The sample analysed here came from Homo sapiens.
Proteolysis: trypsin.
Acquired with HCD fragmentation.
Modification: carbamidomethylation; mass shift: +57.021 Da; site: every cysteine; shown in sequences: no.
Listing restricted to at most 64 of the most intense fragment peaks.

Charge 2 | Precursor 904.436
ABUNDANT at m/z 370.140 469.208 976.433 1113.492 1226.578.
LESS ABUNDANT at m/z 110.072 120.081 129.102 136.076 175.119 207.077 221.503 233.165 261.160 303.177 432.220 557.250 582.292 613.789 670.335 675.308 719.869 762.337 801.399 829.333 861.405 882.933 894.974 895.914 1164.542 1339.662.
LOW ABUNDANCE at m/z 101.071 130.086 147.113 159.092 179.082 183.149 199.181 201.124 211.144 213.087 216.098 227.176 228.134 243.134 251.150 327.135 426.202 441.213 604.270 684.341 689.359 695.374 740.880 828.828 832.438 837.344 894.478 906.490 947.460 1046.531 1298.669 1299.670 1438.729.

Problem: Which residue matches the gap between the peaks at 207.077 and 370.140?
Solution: The residue mass of tyrosine (Y) is 163.063, which matches the gap of 163.063.

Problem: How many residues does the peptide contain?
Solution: The peptide is 15 residues long.

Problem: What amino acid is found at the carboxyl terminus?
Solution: That is arginine (R).

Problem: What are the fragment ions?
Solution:
* 175.119 = y1 +R
* 303.177 = y2 +Q
* 432.220 = y3 +E
* 604.270 = y5 +GD
* 675.308 = y6 +A
* 762.337 = y7 +S
* 861.405 = y8 +V
* 976.433 = y9 +D
* 1113.492 = y10 +H
* 557.250 = y10++
* 1226.578 = y11 +L
* 613.789 = y11++
* 1339.662 = y12 +L
* 670.335 = y12++
* 1438.729 = y13 +V
* 719.869 = y13++
* 801.399 = y14++ +Y
* 207.077 = b1 +[Carbamyl]-Y
* 370.140 = b2 +Y
* 469.208 = b3 +V
* 582.292 = b4 +L
* 695.374 = b5 +L
* 832.438 = b6 +H
* 947.460 = b7 +D
* 1046.531 = b8 +V
* 179.082 = a1
* 441.213 = a3
* 895.914 = parent-NH3++
* 199.181 = int(LL-CO)
* 216.098 = int(SAG)
* 227.176 = int(LL)
* 251.150 = int(LH)
* 101.071 = Imm-Q
* 110.072 = Imm-H
* 136.076 = Imm-Y

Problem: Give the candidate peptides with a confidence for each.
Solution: [Carbamyl]-YYVLLHDVSAGDEQR 99%

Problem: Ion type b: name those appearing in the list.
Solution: b1, b2, b3, b4, b5, b6, b7 and b8.

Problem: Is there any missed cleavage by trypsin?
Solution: Missed cleavages: none.

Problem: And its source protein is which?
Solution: Trafficking protein particle complex subunit 8 (TRAPPC8, Q9Y2L5), residues 192 to 206.

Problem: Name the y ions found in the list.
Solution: y1, y2, y3, y5, y6, y7, y8, y9, y10, y11, y12, y13 and y14.